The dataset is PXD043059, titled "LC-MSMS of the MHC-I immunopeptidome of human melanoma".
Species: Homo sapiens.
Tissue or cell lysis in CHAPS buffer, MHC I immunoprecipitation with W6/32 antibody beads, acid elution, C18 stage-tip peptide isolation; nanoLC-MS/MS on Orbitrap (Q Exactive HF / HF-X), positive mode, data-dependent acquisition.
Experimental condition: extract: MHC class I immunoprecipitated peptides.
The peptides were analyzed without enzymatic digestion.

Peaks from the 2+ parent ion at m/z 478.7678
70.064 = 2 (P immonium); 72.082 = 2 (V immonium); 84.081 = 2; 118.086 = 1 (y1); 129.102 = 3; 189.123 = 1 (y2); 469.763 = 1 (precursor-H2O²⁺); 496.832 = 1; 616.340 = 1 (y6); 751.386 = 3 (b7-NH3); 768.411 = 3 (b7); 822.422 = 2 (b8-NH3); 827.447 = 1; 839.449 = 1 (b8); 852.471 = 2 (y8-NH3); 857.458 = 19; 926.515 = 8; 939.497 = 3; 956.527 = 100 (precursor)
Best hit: SPRARAEAV
Estimated confidence: very likely, 90%
Formula: C39H69N15O13
Error: +1.2 ppm
Protein's organism: Homo sapiens
Stretches of unproven order: S1-R3, A4-E7